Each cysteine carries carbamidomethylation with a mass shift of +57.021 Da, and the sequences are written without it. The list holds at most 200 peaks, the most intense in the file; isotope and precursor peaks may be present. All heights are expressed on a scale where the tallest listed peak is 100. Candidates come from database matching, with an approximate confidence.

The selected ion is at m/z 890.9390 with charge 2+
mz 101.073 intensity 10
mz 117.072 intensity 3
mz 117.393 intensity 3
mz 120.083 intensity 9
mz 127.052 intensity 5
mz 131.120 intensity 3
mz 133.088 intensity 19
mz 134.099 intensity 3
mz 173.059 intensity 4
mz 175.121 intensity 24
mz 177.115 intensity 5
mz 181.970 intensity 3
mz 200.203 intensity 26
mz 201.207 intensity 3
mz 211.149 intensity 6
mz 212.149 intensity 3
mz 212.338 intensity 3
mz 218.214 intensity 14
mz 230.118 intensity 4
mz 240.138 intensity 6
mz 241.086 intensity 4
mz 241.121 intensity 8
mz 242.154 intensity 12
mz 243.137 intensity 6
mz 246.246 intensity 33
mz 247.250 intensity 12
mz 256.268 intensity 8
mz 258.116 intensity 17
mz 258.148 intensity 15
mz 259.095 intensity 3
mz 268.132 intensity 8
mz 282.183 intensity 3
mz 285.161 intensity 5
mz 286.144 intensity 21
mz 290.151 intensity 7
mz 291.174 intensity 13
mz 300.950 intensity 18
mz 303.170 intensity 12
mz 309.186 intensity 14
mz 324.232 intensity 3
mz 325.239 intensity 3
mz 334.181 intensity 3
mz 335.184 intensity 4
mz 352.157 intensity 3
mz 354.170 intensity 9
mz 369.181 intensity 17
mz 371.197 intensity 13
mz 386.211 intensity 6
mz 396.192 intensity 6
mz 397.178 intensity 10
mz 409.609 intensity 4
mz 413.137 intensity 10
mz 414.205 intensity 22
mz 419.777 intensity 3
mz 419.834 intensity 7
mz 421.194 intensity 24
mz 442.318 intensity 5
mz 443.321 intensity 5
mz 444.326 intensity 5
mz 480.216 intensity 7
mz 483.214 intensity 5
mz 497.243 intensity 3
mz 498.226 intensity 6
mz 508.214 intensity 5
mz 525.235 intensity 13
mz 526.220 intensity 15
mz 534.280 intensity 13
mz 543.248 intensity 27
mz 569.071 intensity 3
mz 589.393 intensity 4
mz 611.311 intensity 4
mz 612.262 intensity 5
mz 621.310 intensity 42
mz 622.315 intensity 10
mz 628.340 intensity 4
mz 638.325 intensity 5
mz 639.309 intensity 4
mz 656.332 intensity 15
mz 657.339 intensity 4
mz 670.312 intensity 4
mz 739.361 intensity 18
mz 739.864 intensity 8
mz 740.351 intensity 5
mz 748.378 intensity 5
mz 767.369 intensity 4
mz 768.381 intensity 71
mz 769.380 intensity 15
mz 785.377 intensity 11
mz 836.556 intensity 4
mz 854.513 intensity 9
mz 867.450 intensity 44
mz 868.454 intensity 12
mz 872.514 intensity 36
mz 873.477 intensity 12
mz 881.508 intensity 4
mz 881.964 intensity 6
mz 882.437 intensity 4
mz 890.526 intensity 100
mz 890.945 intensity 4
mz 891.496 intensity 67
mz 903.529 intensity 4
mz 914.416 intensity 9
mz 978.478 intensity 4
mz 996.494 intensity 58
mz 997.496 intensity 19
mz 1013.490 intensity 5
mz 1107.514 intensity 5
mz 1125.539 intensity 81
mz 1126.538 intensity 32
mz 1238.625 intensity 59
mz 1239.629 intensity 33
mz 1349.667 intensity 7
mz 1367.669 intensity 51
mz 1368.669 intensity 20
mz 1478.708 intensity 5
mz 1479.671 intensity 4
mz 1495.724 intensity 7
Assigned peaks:
y1 +R 175.121
y2 +D 290.151
y3 +M 421.194
y4 +L 534.280
y5 +S 621.310
y6 +F 768.381
y7 +V 867.450
y8 +E 996.494
y9 +E 1125.539
y10 +L 1238.625
y11 +E 1367.669
y12 +Q 1495.724
b2 +N(+0.98)G 173.059
b3 +L 286.144
b4 +Q 414.205
b5 +E 543.248
b6 +L 656.332
b7 +E 785.377
b8 +E 914.416
b9 +V 1013.490
y8-H2O 978.478
y11-H2O 1349.667
y12-NH3 1478.708
y12-H2O++ 739.361
b3-H2O 268.132
b4-H2O 396.192
b4-NH3 397.178
b5-H2O 525.235
b5-NH3 526.220
b6-H2O 638.325
b6-NH3 639.309
b7-H2O 767.369
a3 258.148
a4 386.211
a6 628.340
internal EE-H2O 241.086
internal LQ 242.154
internal EL 243.137
internal EE 259.095
internal VFS 334.181
internal LQE 371.197
Q immonium 101.073
F immonium 120.083
y5 isotope 622.315
b6 isotope 657.339
y12-H2O++ isotope 739.864
y6 isotope 769.380
y7 isotope 868.454
y8 isotope 997.496
y9 isotope 1126.538
y10 isotope 1239.629
y11 isotope 1368.669
Peptide candidates: {"N(+0.98)GLQELEEVFSLMDR": 0.99}
Molecular formula: C76H121N19O28S
Error: +16.0 ppm
Backbone bonds with an ion: 13 of 14
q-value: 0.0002
Neutral mass: 1779.863 Da

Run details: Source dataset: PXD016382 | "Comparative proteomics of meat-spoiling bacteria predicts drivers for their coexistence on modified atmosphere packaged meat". Experimental condition: material: bacterial cells; medium: meat simulation medium; time: exponential growth phase. Digest: trypsin. The measurements used Q Exactive HF-X as the mass spectrometer and HCD for fragmentation.